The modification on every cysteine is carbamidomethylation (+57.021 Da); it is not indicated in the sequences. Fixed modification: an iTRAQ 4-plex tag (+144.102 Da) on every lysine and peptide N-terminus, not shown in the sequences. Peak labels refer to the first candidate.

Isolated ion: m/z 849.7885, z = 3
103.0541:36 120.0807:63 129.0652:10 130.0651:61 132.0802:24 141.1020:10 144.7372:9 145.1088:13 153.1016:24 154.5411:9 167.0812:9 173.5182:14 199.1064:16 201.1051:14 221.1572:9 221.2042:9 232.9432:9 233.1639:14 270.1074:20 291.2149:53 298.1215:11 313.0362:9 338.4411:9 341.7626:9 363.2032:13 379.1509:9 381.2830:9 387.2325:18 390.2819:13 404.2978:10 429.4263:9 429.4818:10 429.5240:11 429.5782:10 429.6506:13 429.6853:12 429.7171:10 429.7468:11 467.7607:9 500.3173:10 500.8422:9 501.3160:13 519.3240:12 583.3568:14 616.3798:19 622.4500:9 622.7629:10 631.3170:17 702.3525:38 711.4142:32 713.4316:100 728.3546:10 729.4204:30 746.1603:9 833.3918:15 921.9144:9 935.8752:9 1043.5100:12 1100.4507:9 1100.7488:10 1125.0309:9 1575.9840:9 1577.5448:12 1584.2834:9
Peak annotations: y(1) at 291.2149 | y(2) at 390.2819 | y(3) at 519.3240 | y(4) at 616.3798 | y(5) at 713.4316 | b(6) at 631.3170 | b(7) at 702.3525 | b(8) at 833.3918 | y(3)-18 at 501.3160 | F immonium at 120.0807 | intact tag at 145.1088
Best hit: GTEAAGAMFLEAIPMSIPPEVK (90%)
Mods: only the fixed ones; Elemental formula: C109[13C]6H187N25[15N]2O33S2; Calculated monoisotopic mass: 2546.3368 Da; Precursor error: +2.7 ppm; Intensity explained: 33%; Backbone bonds with an ion: 8 of 21; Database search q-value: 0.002; From protein: Alpha-1-antitrypsin (SERPINA1, P01009); Location: 368-389; Observed mass: 2546.344 Da; Order not fixed by the main ion series: G1-G6, F9-I17

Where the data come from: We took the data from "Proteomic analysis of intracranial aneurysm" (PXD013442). Species of origin: Homo sapiens. Protease used: trypsin. Instrument used: LTQ Orbitrap. Fragmentation used: HCD.